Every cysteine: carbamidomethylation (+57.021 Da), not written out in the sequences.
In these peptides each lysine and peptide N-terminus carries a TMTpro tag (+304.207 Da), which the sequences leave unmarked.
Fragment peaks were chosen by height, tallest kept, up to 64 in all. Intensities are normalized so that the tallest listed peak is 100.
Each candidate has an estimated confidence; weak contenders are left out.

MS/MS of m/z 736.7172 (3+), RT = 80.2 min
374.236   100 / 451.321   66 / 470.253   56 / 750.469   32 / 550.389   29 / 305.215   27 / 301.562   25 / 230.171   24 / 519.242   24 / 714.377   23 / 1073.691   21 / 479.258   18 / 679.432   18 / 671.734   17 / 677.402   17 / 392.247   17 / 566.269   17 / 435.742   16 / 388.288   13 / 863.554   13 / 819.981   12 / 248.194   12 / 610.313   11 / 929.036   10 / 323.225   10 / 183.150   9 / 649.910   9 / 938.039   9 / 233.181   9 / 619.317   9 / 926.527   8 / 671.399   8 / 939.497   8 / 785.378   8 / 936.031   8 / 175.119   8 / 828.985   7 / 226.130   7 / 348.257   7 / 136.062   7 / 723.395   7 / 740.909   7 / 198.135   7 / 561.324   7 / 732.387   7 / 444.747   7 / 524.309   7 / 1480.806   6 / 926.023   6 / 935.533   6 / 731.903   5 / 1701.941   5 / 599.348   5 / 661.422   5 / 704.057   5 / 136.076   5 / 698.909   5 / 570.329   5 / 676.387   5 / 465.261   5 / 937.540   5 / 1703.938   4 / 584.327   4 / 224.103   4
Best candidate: S(+79.97)PQDRS(+79.97)PILAEVK - high, 99%
Modified residues: phosphorylation on S1 and phosphorylation on S6
Formula: C78[13C]14H158N20[15N]4O33P2
Theoretical neutral mass: 2207.1249 Da
Explained intensity: 35%
Bond coverage: 6 of 12
Protein match: Voltage-gated delayed rectifier potassium channel KCNH1 (Kcnh1, Q60603)
Position in protein: 899-911
Peak annotations:
| m/z | ion |
|---|---|
| 305.22 | intact tag |
| 435.74 | b5-H3PO4^2+ |
| 451.32 | y1 |
| 519.24 | b6-H3PO4^2+ |
| 524.31 | internal PILAE |
| 550.39 | y2 |
| 599.35 | b3-H3PO4 |
| 649.91 | y9-H3PO4^2+ |
| 661.42 | y3-H2O |
| 679.43 | y3 |
| 704.06 | prec-H3PO4^3+ |
| 714.38 | b4-H3PO4 |
| 750.47 | y4 |
| 819.98 | y12-H3PO4^2+ |
| 863.55 | y5 |
| 1073.69 | y7 |

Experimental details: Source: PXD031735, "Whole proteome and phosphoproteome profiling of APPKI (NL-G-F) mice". The material is from Mus musculus. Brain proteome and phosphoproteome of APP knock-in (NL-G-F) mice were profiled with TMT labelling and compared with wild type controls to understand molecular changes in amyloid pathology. The protein sample was treated with trypsin for digestion. Spectra were acquired by HCD fragmentation; the instrument was Q Exactive HF.